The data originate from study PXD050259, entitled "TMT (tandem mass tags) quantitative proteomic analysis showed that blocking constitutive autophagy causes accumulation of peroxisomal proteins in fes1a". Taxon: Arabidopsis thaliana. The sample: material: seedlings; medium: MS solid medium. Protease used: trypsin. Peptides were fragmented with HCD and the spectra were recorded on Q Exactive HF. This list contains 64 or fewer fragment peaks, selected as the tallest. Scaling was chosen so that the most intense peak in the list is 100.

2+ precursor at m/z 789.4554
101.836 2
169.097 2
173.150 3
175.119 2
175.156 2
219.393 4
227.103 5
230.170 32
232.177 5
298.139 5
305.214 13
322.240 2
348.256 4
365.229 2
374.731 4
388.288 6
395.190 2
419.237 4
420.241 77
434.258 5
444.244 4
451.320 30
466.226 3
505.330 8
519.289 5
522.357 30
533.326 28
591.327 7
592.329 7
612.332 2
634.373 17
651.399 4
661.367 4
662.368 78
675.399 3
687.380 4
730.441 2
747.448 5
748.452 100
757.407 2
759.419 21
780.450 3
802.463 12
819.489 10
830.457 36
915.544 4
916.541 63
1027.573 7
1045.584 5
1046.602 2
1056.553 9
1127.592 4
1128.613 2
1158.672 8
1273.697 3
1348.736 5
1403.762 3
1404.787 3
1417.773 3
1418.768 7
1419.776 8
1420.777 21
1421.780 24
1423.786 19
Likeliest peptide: [TMTpro]-DIEPAPEAK[TMTpro] (very strong)
Precursor error: +0.3 ppm; Bonds covered: 8 of 8; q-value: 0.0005; Order taken from the database: none
Labelled peaks:
| m/z | ion |
|---|---|
| 451.320 | y1+ +K[TMTpro] |
| 522.357 | y2+ +A |
| 651.399 | y3+ +E |
| 748.452 | y4+ +P |
| 374.731 | y4++ |
| 819.489 | y5+ +A |
| 916.541 | y6+ +P |
| 1045.584 | y7+ +E |
| 1158.672 | y8+ +I |
| 420.241 | b1+ +[TMTpro]-D |
| 533.326 | b2+ +I |
| 662.368 | b3+ +E |
| 759.419 | b4+ +P |
| 830.457 | b5+ +A |
| 1056.553 | b7+ +PE |
| 1127.592 | b8+ +A |
| 730.441 | y4-H2O+ |
| 802.463 | y5-NH3+ |
| 1027.573 | y7-H2O+ |
| 505.330 | a2+ |
| 634.373 | a3+ |
| 780.450 | parent-H2O++ |
| 169.097 | internal-PA |
| 227.103 | internal-EP |
| 298.139 | internal-EPA |
| 395.190 | internal-EPAP |
| 466.226 | internal-PAPEA |
| 305.214 | whole tag |